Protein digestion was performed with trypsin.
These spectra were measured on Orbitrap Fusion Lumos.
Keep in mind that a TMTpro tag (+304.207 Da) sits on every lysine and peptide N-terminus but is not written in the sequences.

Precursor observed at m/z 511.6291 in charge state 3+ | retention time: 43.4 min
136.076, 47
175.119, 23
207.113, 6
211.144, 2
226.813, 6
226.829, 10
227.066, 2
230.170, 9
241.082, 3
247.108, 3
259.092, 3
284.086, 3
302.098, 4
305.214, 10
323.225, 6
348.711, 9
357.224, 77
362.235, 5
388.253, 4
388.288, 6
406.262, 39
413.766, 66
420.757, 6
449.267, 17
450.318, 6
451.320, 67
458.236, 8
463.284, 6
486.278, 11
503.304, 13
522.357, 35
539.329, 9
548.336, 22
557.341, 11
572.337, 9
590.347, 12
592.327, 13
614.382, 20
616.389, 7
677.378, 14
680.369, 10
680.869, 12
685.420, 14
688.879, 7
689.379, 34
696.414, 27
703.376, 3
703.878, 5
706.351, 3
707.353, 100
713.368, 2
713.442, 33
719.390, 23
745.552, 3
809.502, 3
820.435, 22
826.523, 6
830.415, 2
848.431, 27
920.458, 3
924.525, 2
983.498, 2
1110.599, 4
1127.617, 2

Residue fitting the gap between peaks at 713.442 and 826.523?
A gap of 113.081 fits leucine or isoleucine (L/I), residue mass 113.084.

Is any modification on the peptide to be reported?
No, nothing to report.

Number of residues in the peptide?
Length: 11 residues.

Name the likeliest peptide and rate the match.
TGEDIPITARR 99%

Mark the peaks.
175.119 (y1) | 211.144 (int. IP) | 284.086 (int. GED-H2O) | 302.098 (int. GED) | 305.214 (cleaved tag) | 348.711 (y6-NH3++) | 357.224 (y6++) | 406.262 (b1) | 413.766 (y7++) | 463.284 (b2) | 486.278 (y4-NH3) | 503.304 (y4) | 539.329 (int. PITAR) | 592.327 (b3) | 616.389 (y5) | 696.414 (y6-NH3) | 707.353 (b4) | 713.442 (y6) | 809.502 (y7-NH3) | 820.435 (b5) | 826.523 (y7) | 924.525 (y8-NH3) | 1110.599 (y10-NH3) | 1127.617 (y10)

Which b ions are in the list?
b1, b2, b3, b4 and b5.

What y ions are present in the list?
y1, y4, y5, y6, y7 and y10.